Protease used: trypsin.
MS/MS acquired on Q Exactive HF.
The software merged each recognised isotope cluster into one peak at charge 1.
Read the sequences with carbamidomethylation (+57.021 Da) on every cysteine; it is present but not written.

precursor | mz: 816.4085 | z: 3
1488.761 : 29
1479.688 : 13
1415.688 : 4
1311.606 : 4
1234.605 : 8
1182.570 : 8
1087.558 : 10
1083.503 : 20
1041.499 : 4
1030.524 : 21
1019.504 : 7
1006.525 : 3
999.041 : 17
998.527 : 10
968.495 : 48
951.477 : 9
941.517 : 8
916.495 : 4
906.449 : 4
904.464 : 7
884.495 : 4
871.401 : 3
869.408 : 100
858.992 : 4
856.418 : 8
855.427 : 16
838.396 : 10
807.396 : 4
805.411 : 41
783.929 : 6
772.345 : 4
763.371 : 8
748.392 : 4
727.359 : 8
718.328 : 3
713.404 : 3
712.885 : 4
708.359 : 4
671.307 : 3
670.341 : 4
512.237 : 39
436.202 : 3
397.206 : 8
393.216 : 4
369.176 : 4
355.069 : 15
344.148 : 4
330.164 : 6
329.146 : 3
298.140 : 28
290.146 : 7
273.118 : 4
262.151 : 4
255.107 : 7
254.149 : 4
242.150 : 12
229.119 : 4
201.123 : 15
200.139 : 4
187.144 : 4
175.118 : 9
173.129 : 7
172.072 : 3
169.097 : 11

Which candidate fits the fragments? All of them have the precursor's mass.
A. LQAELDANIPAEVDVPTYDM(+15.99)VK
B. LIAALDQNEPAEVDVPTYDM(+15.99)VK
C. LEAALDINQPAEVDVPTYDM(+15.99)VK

Candidate A, LQAELDANIPAEVDVPTYDM(+15.99)VK. In terms of matched b and y ions, the counts are 12 for A, 9 for B and 9 for C.

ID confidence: near certain
What each peak is: 869.408 y7, 968.495 b9, 805.411 y7-CH4SO, 512.237 int PAEVD, 298.140 int PAE, 1083.503 y9, 855.427 b8, 1479.688 y13, 242.150 b2, 838.396 b8-NH3, 951.477 b9-NH3, 397.206 int PAEV, 1182.570 y10, 1019.504 y9-CH4SO, 393.216 y3, 670.341 b6, 1311.606 y11, 708.359 y6-CH4SO, 772.345 y6, 671.307 y5, 329.146 int QAE